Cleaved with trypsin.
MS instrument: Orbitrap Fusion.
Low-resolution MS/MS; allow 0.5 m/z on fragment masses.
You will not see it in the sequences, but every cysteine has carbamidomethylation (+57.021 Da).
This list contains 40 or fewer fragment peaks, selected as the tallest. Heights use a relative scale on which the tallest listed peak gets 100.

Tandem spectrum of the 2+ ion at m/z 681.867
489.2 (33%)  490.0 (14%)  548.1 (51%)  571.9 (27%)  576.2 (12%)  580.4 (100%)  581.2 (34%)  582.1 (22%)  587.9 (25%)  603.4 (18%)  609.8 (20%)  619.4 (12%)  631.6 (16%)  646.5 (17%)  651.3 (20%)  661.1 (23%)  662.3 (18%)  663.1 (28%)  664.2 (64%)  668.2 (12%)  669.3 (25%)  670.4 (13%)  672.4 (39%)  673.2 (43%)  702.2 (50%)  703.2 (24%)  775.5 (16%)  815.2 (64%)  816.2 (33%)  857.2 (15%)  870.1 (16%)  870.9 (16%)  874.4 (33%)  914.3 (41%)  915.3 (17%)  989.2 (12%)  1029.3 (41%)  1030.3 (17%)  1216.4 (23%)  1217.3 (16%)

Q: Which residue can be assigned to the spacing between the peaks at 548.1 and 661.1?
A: The spacing comes out at 113.0. That corresponds to leucine or isoleucine (L/I), residue mass 113.1.

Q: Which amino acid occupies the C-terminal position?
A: It is lysine (K).

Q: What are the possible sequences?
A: GYLDVLNVDQVK
How sure: 99%

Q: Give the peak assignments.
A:
| m/z | ion |
|---|---|
| 815.2 | y7 |
| 548.1 | b5 |
| 702.2 | y6 |
| 914.3 | y8 |
| 1029.3 | y9 |
| 672.4 | parent-H2O 2+ |
| 816.2 | y7 iso1 |
| 489.2 | y4 |
| 874.4 | b8 |
| 571.9 | y10 2+ |
| 587.9 | y5 |
| 703.2 | y6 iso1 |
| 661.1 | b6 |
| 1216.4 | b11 |
| 1030.3 | y9 iso1 |
| 915.3 | y8 iso1 |
| 1217.3 | b11 iso1 |
| 857.2 | b8-NH3 |
| 490.0 | y4 iso1 |
| 989.2 | b9 |

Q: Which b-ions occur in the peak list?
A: b5, b6, b8, b9 and b11.

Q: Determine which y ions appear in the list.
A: y4, y5, y6, y7, y8, y9 and y10.